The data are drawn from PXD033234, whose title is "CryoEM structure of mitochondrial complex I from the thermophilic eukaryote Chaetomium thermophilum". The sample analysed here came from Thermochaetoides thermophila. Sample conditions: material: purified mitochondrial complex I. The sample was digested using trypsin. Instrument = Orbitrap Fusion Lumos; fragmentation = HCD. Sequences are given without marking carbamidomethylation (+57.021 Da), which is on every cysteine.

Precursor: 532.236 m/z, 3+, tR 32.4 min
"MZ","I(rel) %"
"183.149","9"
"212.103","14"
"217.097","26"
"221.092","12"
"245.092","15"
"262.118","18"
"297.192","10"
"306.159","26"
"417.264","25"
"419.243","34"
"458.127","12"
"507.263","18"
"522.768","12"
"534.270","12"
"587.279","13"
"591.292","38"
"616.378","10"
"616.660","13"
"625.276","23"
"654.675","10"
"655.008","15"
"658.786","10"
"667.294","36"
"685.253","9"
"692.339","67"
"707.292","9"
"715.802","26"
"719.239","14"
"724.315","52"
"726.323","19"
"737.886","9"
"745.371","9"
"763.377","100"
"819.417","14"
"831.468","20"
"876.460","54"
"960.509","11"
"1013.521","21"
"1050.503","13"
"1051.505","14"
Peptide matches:
- FNCCHLATGDMLR, 99%
Calculated mass: 1593.6850 Da | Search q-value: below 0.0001 | From protein: Adenylate kinase (ADK1, G0RY15) | Species: Chaetomium thermophilum | Residues whose order the peaks leave open: M11-R13
Fragment ions:
ion	m/z
y3	419.243
y4	534.270
y5	591.292
y6	692.339
y7	763.377
y8	876.460
y9	1013.521
y9 2+	507.263
y10 2+	587.279
y11 2+	667.294
y12 2+	724.315
b2	262.118
b5	719.239
y7-H2O	745.371
y11-NH3 2+	658.786
y12-NH3 2+	715.802
b2-NH3	245.092
internal CCH	458.127